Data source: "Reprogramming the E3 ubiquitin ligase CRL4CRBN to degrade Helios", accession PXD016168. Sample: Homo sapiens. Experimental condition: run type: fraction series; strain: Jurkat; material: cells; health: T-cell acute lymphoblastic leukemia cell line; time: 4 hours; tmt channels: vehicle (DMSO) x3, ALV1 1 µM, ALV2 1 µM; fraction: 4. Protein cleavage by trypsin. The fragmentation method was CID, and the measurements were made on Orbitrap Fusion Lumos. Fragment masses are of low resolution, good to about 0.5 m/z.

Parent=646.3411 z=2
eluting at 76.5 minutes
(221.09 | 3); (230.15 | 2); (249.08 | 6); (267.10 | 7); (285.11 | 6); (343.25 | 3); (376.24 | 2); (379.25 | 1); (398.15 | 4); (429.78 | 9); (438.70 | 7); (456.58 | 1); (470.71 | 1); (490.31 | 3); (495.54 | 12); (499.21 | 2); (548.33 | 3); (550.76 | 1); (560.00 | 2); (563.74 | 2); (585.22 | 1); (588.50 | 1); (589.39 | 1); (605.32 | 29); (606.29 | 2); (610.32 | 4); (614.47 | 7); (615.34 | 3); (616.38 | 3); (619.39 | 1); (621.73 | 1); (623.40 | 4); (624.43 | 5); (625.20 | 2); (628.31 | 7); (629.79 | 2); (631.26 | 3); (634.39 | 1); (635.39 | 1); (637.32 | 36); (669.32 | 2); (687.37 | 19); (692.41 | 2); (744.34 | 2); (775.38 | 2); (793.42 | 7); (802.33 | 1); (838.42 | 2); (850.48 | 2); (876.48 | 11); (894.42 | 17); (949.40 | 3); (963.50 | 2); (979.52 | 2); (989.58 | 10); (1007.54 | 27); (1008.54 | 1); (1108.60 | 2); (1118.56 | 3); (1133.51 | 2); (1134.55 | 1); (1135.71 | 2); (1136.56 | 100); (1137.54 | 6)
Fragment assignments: 285.11 is y2; 398.15 is y3; 499.21 is y4; 687.37 is y6; 949.40 is y8; 343.25 is b1; 490.31 is b2; 605.32 is b3; 692.41 is b4; 793.42 is b5; 894.42 is b6; 1007.54 is b7; 1136.56 is b8; 267.10 is y2-H2O; 876.48 is b6-H2O; 989.58 is b7-H2O; 1118.56 is b8-H2O; 1108.60 is a8; 637.32 is prec-H2O(2+); 606.29 is b3+i; 1008.54 is b7+i; 1137.54 is b8+i
Shortlist:
* (tmt)-LFDSTTLEH, confident, 99%
Modifications: a TMT 6/10/11-plex tag on the N-terminus | Calculated monoisotopic mass: 1290.6659 Da | Mass error: +1.4 ppm | Backbone bonds with an ion: 8 of 8 | From protein: Eukaryotic translation initiation factor 3 subunit I (EIF3I, Q13347) | Measured neutral mass: 1290.668 Da